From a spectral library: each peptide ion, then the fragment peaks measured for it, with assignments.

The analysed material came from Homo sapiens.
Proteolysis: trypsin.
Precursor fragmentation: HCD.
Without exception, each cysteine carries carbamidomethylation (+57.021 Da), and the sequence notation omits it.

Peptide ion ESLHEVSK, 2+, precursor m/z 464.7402
110.072,19(Imm-H)  129.103,100(y1-H2O)
130.087,24(y1-NH3)  136.076,30
147.113,29(y1)  173.460,11
186.125,18  204.135,27
206.031,21  216.135,12(y2-H2O)
217.083,11(b2)  224.042,17
234.146,20(y2)  247.147,10
251.152,14(int LH)  267.111,11(int HE)
300.164,24(y5++)  333.216,14(y3)
364.152,15  367.200,34
378.256,10  407.661,11
421.222,21  435.193,18
438.238,18  449.216,22(b4-H2O)
455.739,55(parent-H2O++)  456.731,14
462.259,23(y4)  509.275,24
578.262,33(b5-H2O)  596.273,14(b5)
599.319,42(y5)  620.310,10
638.320,41  677.333,16(b6-H2O)
712.402,16(y6)  746.348,11
800.454,10  801.383,64
Estimated confidence: 0.99